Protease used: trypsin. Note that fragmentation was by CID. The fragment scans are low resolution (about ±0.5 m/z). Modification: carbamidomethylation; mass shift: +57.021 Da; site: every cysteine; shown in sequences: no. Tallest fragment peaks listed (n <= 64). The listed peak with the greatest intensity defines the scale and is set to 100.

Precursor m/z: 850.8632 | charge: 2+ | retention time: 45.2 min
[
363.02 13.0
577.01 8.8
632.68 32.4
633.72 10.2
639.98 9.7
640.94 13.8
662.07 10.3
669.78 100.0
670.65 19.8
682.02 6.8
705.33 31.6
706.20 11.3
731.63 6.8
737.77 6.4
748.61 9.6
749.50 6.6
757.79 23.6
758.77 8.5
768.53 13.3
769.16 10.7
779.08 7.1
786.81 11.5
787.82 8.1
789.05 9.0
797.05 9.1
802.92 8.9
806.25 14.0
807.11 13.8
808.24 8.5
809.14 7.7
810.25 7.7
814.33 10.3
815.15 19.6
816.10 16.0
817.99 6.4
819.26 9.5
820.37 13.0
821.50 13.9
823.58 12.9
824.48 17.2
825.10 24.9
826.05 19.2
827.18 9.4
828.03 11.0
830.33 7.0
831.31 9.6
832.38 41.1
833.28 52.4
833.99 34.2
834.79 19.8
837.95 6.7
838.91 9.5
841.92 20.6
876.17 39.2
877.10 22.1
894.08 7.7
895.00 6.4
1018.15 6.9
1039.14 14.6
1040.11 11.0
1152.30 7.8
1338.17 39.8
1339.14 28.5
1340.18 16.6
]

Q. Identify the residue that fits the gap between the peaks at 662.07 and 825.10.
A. Observed 163.03, residue mass 163.06, matched to tyrosine (Y).

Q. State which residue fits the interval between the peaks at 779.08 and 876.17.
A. Peak-to-peak difference 97.09; matches proline (P), residue mass 97.05.

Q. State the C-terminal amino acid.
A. The residue is arginine (R).

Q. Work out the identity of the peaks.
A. y4 at 577.01, y6 +SD at 779.08, y7 +P at 876.17, y8 +Y at 1039.14, y11 +PSD at 1338.17, y11++ at 669.78, y12++ +A at 705.33, y13++ +Y at 786.81, y14++ +G at 815.15, b4 at 363.02, b7 +PSD at 662.07, b8 +Y at 825.10, a9 at 894.08, precursor-H2O++ at 841.92, y7 isotope at 877.10, y8 isotope at 1040.11, y11 isotope at 1339.14

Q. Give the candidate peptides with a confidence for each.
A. AGYAPSDYPSDSEWR (almost certain)

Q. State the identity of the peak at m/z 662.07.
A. m/z 662.07 is due to b7, that is, the first 7 residues (AGYAPSD), charge 1+.

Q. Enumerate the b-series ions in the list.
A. b4, b7 and b8.

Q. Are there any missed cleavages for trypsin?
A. Zero missed sites.